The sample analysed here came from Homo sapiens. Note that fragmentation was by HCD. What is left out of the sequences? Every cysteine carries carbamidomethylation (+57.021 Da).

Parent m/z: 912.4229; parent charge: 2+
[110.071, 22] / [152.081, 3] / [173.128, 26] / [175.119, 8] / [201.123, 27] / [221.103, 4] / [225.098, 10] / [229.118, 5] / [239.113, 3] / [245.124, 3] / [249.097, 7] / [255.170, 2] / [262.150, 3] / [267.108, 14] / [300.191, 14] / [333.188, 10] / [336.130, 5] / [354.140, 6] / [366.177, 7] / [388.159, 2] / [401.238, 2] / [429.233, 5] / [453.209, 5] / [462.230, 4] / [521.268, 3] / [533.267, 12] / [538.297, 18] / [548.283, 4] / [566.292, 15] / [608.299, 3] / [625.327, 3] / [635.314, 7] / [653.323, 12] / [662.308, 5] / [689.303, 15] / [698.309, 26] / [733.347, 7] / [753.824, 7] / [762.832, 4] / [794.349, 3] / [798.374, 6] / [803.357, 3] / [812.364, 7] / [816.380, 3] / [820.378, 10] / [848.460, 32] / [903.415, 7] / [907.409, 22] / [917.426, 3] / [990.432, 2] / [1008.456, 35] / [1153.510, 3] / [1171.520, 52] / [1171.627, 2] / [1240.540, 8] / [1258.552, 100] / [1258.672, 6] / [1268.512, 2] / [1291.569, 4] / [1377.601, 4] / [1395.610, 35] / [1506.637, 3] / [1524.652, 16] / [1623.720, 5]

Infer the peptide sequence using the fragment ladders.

The precursor has m/z 912.4229 and charge 2+, which gives a neutral mass of 1822.831 Da.

The y series goes from the C-terminus, and its starting value is water plus a proton (19.018):
y1 175.119: +156.101 = R
y2 262.150: +87.031 = S
y3 333.188: +71.038 = A
y4 462.230: +129.042 = E
y5 533.267: +71.037 = A
y6 662.308: +129.041 = E
y7 733.347: +71.039 = A
y8 820.378: +87.031 = S
y9 907.409: +87.031 = S
y10 1008.456: +101.047 = T
y11 1171.520: +163.064 = Y
y12 1258.552: +87.032 = S
y13 1395.610: +137.058 = H
y14 1524.652: +129.042 = E
y15 1623.720: +99.068 = V
Gap from the last y ion to MH+: 200.12 = a gap that may be L/I + S, or T + V (this step gives no order)

b ladder as read from the N-terminus, with a proton (1.007) as the base:
b2 201.123: +200.116 = a gap that may be L/I + S, or T + V (this step gives no order)
b3 300.191: +99.068 = V
b4 429.233: +129.042 = E
b5 566.292: +137.059 = H
b6 653.323: +87.031 = S
b7 816.380: +163.057 = Y
b8 917.426: +101.046 = T
b? 1291.569: +374.143 = a gap of unknown composition

Partial sequence: <200.116>VEHSYTSSAEAEASR.

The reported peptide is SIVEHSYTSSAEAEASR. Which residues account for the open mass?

SI weighs 200.116, for the gap of 200.116.
Peptide mass: 1822.833 Da (calculated).

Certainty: confident
Ion assignments: 110.071 = Imm-H | 173.128 = a2 | 175.119 = y1 | 201.123 = b2 | 225.098 = internal-HS | 229.118 = internal-VE | 239.113 = internal-EH-CO | 245.124 = y2-NH3 | 249.097 = internal-EH-H2O | 262.150 = y2 | 267.108 = internal-EH | 300.191 = b3 | 333.188 = y3 | 336.130 = internal-EHS-H2O | 354.140 = internal-EHS | 366.177 = internal-VEH | 388.159 = internal-HSY | 401.238 = a4 | 429.233 = b4 | 453.209 = internal-VEHS | 462.230 = y4 | 533.267 = y5 | 538.297 = a5 | 548.283 = b5-H2O | 566.292 = b5 | 625.327 = a6 | 635.314 = b6-H2O | 653.323 = b6 | 662.308 = y6 | 689.303 = y13-H2O 2+ | 698.309 = y13 2+ | 733.347 = y7 | 753.824 = y14-H2O 2+ | 762.832 = y14 2+ | 798.374 = b7-H2O | 803.357 = y8-NH3 | 812.364 = y15 2+ | 816.380 = b7 | 820.378 = y8 | 903.415 = prec-H2O 2+ | 907.409 = y9 | 917.426 = b8 | 1008.456 = y10 | 1153.510 = y11-H2O | 1171.520 = y11 | 1240.540 = y12-H2O | 1258.552 = y12 | 1291.569 = b12 | 1377.601 = y13-H2O | 1395.610 = y13 | 1506.637 = y14-H2O | 1524.652 = y14 | 1623.720 = y15